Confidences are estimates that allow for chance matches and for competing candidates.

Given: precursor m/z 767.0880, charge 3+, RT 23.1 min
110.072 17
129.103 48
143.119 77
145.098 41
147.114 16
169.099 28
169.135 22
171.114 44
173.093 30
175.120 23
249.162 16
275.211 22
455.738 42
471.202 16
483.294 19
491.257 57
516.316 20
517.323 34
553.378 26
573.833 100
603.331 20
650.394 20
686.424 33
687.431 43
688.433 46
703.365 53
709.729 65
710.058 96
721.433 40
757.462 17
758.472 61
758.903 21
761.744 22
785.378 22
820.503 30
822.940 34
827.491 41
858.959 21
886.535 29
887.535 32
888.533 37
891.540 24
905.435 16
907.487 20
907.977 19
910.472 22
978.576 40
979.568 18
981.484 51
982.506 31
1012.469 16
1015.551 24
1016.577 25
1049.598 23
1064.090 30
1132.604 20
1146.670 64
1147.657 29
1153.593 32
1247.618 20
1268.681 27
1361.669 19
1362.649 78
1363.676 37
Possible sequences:
1) TAPVSKAPASGDAPASAVAFLDKK (99%)
PTMs: none; Formula: C102H167N27O33; Calculated mass: 2298.2220 Da; Share of listed intensity explained: 37%; Protein match: Lipoprotein (C3Y92_10755, A0A4P6HM36); Observed mass: 2298.242 Da; Order not fixed by the main ion series: T1-A2, V4-A7, P8-A13, F20-D22
Peaks accounted for: 129.103 (y1-H2O+), 145.098 (a2+), 147.114 (y1+), 173.093 (b2+), 275.211 (y2+), 483.294 (internal-PVSKA), 573.833 (y11++), 650.394 (y5+), 709.729 (y22+++), 710.058 (y22+++ iso1), 721.433 (y6+), 820.503 (y7+), 822.940 (y17++), 891.540 (y8+), 978.576 (y9+), 1015.551 (y21++), 1049.598 (y10+), 1064.090 (y22++), 1146.670 (y11+), 1153.593 (b13+)

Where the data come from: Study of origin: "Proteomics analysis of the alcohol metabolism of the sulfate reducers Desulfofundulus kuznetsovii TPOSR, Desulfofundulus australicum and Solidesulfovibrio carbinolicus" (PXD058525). Experimental condition: material: cells; genotype: wild type; treatment: electron donor: ethanol; dose: 20 mM; medium: sulfate basal medium with cobalt and vitamin B12; time: mid-exponential phase. Digestion was done with trypsin. MS instrument: Orbitrap Exploris 480 | fragmentation: HCD.